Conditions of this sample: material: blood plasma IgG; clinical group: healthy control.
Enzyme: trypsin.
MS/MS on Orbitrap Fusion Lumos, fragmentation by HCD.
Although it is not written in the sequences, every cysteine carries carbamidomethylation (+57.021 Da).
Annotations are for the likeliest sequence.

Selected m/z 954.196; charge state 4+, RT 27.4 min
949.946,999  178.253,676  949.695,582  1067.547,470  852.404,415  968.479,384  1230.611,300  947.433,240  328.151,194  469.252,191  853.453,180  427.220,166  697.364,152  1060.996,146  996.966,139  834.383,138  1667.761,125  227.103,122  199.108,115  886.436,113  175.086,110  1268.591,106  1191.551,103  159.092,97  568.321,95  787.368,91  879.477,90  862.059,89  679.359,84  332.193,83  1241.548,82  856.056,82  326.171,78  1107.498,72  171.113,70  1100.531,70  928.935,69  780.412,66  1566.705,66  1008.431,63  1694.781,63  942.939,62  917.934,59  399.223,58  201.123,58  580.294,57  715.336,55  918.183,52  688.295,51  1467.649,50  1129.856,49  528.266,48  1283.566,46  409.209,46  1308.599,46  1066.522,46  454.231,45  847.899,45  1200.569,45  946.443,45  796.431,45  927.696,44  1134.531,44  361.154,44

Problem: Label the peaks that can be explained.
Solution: y3+ = 332.19, y4+ = 469.25, y5+ = 568.32, y6+ = 697.36, y7+ = 796.43, y8+ = 853.45, y9+ = 968.48, y10+ = 1067.55, y11+ = 1230.61, y29+++ = 1129.86, y32++++ = 928.94, b2+ = 199.11, b3+ = 328.15, b4+ = 427.22, b5+ = 528.27, b6+ = 688.30, b7+ = 787.37, b8+ = 886.44, b10+ = 1100.53, b15+ = 1667.76, b15++ = 834.38, b17++ = 947.43, b18++ = 996.97, b19++ = 1061.00, b20++ = 1134.53, b21++ = 1191.55, y2-NH3+ = 201.12, y6-H2O+ = 679.36, b4-H2O+ = 409.21, a2+ = 171.11, a4+ = 399.22, prec-H2O++++ = 949.70, prec-NH3++++ = 949.95, internal PE = 227.10, internal PEV = 326.17, internal VTC = 361.15, internal PEVQ = 454.23, imm W = 159.09

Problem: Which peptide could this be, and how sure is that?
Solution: TPEVTCVVVDVSHEDPEVQFNW[+15.9949]YVDGVEVHNAK
Match confidence: probable
Other possibilities: none close